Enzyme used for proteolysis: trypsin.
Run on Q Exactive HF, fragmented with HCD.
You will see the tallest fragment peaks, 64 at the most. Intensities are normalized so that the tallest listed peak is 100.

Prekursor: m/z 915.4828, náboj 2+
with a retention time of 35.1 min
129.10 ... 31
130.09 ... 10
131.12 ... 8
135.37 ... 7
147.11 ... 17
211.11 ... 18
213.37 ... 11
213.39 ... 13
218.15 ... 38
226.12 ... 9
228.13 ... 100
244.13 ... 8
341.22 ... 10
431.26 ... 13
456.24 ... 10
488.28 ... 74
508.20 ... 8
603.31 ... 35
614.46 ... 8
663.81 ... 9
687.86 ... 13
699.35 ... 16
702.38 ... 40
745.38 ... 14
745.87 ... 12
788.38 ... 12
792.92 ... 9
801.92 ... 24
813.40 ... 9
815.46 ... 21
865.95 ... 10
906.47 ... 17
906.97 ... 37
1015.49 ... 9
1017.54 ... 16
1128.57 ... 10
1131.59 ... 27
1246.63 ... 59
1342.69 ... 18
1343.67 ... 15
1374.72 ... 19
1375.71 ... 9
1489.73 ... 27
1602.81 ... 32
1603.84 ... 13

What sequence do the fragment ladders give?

The precursor is at m/z 915.4828, its charge is 2+, and its neutral mass is 1828.951 Da.

The y series goes from the C-terminus, and its starting value is water plus a proton (19.018):
y1 147.11: +128.09 = K
y2 218.15: +71.04 = A
y 431.26: +213.11 = possibly G + R, or N + V
y 488.28: +57.02 = G
y 603.31: +115.03 = tentatively D
y 702.38: +99.07 = V
y 815.46: +113.08 = L/I
y 1017.54: +202.08 = possibly A + M, or C + V, or T + T
y 1131.59: +114.05 = N
y 1246.63: +115.04 = D
y 1374.72: +128.09 = K
y 1489.73: +115.01 = D
y 1602.81: +113.08 = L/I
Last y ion to MH+: 227.15 = possibly A + R, or K + V

b ladder as read from the N-terminus, with a proton (1.007) as the base:
b2 228.13: +227.12 = possibly A + R, or L/I + N, or Q + V
b3 341.22: +113.09 = L/I
b4 456.24: +115.02 = D
b 813.40: +357.16 = an unresolved gap
b 1015.49: +202.09 = possibly A + M, or C + V, or T + T
b 1128.57: +113.08 = L/I

What the steps support is [gap 227.12]LDKDN[gap 202.09]LV[gap 115.03]G[gap 213.11]AK; they leave the rest open. L is written for L/I.

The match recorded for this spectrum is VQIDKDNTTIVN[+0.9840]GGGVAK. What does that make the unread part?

VQ accounts for the 227.12 gap (calc. 227.127).
TT accounts for the 202.09 gap (calc. 202.095).
N[+0.9840] accounts for the 115.03 gap (calc. 115.027).
GGV accounts for the 213.11 gap (calc. 213.111).
Peptide mass: 1828.953 Da (calculated).

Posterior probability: 0.99
Peak identities:
129.10: y1-H2O
130.09: y1-NH3
147.11: y1
211.11: b2-NH3
218.15: y2
228.13: b2
244.13: int. DK
341.22: b3
431.26: y5
456.24: b4
488.28: y6
603.31: y7
687.86: y14++
702.38: y8
745.38: y15++
792.92: y16-H2O++
801.92: y16++
813.40: b7
815.46: y9
865.95: y17++
906.47: precursor-H2O++
906.97: precursor-NH3++
1015.49: b9
1017.54: y11
1128.57: b10
1131.59: y12
1246.63: y13
1342.69: b12
1374.72: y14
1489.73: y15
1602.81: y16